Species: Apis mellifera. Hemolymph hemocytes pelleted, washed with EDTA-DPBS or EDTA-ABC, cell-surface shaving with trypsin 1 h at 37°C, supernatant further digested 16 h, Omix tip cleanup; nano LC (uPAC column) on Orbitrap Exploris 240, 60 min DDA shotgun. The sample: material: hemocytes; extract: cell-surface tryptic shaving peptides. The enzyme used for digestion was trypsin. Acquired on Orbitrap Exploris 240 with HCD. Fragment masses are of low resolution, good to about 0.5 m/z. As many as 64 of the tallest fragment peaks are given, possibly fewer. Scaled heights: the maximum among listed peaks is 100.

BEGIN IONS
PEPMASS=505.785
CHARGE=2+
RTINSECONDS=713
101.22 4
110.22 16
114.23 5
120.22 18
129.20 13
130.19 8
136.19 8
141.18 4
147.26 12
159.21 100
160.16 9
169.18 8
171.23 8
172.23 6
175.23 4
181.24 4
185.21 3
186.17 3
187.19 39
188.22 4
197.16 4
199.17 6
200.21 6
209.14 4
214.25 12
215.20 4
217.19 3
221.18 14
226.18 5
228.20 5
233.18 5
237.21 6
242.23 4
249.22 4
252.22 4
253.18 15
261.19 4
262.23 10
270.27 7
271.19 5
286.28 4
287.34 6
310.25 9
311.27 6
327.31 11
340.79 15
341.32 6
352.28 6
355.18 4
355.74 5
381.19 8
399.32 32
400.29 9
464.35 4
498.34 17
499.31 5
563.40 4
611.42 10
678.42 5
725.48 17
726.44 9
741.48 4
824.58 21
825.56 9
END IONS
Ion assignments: y1 +K 147.26 | y2 +D 262.23 | y3 +H 399.32 | y4 +V 498.34 | y5 +I 611.42 | y6 +N 725.48 | y7 +V 824.58 | b2 +SV 187.19 | b3 +V 286.28 | y1-H2O 129.20 | b2-H2O 169.18 | a2 159.21 | immonium H 110.22 | y4 M+1 499.31 | y6 M+1 726.44 | y7 M+1 825.56
Candidate: SVVNIVHDK [confident, 99%]
Modified residues: none
Monoisotopic mass: 1009.5556 Da
Cleavages seen: 7 of 8
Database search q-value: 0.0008
Precursor neutral mass: 1009.555 Da
Termini: one end was not made by the enzyme
Residues whose order the peaks leave open: S1-V2